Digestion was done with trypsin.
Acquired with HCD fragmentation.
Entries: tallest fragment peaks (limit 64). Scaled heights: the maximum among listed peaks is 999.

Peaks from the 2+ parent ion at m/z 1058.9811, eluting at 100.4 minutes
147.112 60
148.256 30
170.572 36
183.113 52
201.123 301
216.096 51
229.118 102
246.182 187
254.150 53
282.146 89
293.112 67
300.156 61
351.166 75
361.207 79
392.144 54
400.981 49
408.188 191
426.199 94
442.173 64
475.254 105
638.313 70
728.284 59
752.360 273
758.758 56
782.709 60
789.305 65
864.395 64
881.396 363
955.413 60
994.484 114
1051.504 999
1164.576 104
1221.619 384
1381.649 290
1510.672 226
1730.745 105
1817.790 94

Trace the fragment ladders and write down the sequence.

For the precursor at m/z 1058.9811 in charge state 2+, the neutral mass is 2115.948 Da.

The y series is read from the C-terminus and starts from water plus a proton (19.018):
y1 147.112: +128.094 = K
y2 246.182: +99.070 = V
y3 361.207: +115.025 = D
y4 475.254: +114.047 = N
y5 638.313: +163.059 = Y
y6 752.360: +114.047 = N
y7 881.396: +129.036 = E
y8 994.484: +113.088 = L/I
y9 1051.504: +57.020 = G
y10 1164.576: +113.072 = L/I
y ion 1510.672: +346.096 = a gap, perhaps C(+57.02) + W
y ion 1730.745: +220.073 = a gap, perhaps G + Y
y ion 1817.790: +87.045 = S
Delta mass, final y ion to intact peptide (MH+): 299.16 = a gap, perhaps L/I + W

b ladder from the N-terminus, baseline proton = 1.007:
b2 229.118: +228.111 = a gap, perhaps D + L/I, or E + V, or M + P
b3 300.156: +71.038 = A

The steps fix <gap 228.111>AS<gap 220.073><gap 346.096>LGLENYNDVK, where a mass stands for residues that they leave open. Read L as L or I.

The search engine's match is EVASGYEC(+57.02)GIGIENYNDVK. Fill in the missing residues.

EV accounts for the 228.111 gap (calc. 228.111).
GY accounts for the 220.073 gap (calc. 220.085).
EC(+57.02)G accounts for the 346.096 gap (calc. 346.095).
Total: 2115.942 Da calculated, 2115.948 Da from the precursor.

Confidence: 0.99
Peak annotations: 147.112 y1, 201.123 a2, 216.096 ASG internal, 229.118 b2, 246.182 y2, 282.146 b3-H2O, 293.112 YE internal, 300.156 b3, 361.207 y3, 426.199 b5-H2O, 475.254 y4, 638.313 y5, 752.360 y6, 881.396 y7, 994.484 y8, 1051.504 y9, 1164.576 y10, 1221.619 y11, 1381.649 y12, 1510.672 y13, 1730.745 y15, 1817.790 y16